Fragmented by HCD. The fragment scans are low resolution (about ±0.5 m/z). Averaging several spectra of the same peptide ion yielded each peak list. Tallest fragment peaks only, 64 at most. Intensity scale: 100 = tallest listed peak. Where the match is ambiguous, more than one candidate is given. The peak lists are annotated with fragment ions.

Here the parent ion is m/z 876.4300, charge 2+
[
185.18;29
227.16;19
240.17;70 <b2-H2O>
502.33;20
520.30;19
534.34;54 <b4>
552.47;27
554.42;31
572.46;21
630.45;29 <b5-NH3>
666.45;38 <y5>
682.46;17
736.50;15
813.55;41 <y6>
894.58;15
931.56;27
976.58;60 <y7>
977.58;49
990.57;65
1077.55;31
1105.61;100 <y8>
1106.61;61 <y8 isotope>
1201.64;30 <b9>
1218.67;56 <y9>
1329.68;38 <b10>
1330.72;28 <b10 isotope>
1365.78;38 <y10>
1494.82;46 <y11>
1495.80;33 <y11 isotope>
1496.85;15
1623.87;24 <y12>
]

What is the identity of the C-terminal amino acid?
Lysine, symbol K.

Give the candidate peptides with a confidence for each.
KEEFIEYFDQYIK
Probability: 0.99
Alternatives: none

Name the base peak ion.
The annotation at m/z 1105.61 is y8, which stands for the last 8 residues (EYFDQYIK), charge 1+.

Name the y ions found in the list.
y5, y6, y7, y8, y9, y10, y11 and y12.